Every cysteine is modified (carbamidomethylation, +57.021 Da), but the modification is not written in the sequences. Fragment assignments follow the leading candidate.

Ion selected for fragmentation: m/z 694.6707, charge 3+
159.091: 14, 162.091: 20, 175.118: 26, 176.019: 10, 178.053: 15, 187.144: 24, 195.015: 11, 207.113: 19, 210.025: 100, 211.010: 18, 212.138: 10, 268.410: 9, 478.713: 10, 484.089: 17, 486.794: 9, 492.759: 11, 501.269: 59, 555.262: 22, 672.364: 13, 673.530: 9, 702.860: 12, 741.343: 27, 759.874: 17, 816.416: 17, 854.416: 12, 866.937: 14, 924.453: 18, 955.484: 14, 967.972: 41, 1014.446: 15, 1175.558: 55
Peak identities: 175.118 [y1 +R], 555.262 [y4 +NEH], 741.343 [y5 +W], 854.416 [y6 +L], 955.484 [y7 +T], 1175.558 [y9 +GY], 702.860 [y11 2+ +TK], 759.874 [y12 2+ +N], 816.416 [y13 2+ +I], 866.937 [y14 2+ +T], 924.453 [y15 2+ +D], 967.972 [y16 2+ +S], 207.113 [a2], 159.091 [W immonium]
Proposed sequence: FSDTINTKGYTLWNEHR
Estimated confidence: high, 99%
Close rivals: nothing close
Mods: none
Chemical formula: C93H136N26O29
Precursor mass error: -3.1 ppm
Share of listed intensity explained: 46%
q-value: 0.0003
Precursor neutral mass: 2080.990 Da

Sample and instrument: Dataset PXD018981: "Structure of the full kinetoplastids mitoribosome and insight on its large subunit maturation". Organisms in this study: Leishmania tarentolae and Trypanosoma cruzi cruzi. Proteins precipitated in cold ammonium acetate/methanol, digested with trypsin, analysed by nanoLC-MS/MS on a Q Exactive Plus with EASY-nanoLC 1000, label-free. The protease used was trypsin.